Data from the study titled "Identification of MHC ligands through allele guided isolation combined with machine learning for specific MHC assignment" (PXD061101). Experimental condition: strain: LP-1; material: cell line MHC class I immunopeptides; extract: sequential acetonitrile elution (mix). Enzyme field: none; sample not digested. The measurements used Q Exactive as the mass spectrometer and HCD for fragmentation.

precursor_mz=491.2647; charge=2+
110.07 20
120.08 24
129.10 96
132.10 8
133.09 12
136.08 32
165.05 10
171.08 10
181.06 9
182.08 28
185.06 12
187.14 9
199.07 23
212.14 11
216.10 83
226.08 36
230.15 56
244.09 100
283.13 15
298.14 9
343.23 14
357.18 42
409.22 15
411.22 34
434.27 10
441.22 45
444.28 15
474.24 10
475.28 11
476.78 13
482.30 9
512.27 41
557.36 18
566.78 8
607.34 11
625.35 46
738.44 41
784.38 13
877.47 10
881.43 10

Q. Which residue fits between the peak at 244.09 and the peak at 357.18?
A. The peaks are 113.09 apart, matching leucine or isoleucine (L/I) with residue mass 113.08.

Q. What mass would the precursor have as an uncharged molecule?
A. 980.515 Da, calculated as (m/z − 1.00728) × 2.

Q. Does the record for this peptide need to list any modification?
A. No modifications to list.

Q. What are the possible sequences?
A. NELLTKTY
Confidence in the match: 99%

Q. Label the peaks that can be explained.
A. immonium Y 136.08 | y1 182.08 | int(TK-H2O) 212.14 | a2 216.10 | b2-H2O 226.08 | int(TK) 230.15 | b2 244.09 | y2 283.13 | int(LTK) 343.23 | b3 357.18 | y3 411.22 | int(LTKT) 444.28 | y4 512.27 | y5-H2O 607.34 | y5 625.35 | y6 738.44

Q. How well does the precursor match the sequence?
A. -3.1 ppm, based on a calculated m/z of 491.2662.

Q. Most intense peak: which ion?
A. m/z: 244.09 | Ion: b2 | Description: the first 2 residues (NE), charge 1+